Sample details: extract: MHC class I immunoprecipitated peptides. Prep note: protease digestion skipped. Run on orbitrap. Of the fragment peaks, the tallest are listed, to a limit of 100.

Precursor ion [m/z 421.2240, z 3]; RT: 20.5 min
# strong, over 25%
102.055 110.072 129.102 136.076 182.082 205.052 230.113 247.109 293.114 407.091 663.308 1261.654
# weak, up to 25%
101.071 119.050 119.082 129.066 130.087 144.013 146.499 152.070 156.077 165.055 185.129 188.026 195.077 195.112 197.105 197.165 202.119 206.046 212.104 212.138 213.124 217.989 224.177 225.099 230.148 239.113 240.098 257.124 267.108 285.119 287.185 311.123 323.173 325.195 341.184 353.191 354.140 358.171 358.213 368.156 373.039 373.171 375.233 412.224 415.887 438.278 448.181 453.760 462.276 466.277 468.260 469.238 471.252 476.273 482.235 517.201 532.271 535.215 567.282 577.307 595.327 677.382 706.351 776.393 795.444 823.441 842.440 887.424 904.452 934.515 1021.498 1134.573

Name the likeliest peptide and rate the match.
* KTQQIKSHEY: confident

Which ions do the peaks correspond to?
136.076 → imm(Y)
1261.654 → precursor
102.055 → imm(E)
182.082 → y1
293.114 → y2-H2O
663.308 → y5
110.072 → imm(H)
101.071 → imm(Q)
535.215 → y4
887.424 → y7-NH3
469.238 → b4-NH3
358.171 → int(TQQ)
934.515 → b8-NH3
354.140 → int(SHE)
448.181 → y3
476.273 → b8^2+
482.235 → int(KSHE)
776.393 → y6
904.452 → y7
567.282 → y9^2+
353.191 → int(KSH)
466.277 → int(IKSH)
341.184 → b3-NH3
213.124 → b2-NH3
358.213 → b3
230.148 → b2
471.252 → int(TQQI)
311.123 → y2
517.201 → y4-H2O
212.138 → b2-H2O
468.260 → b4-H2O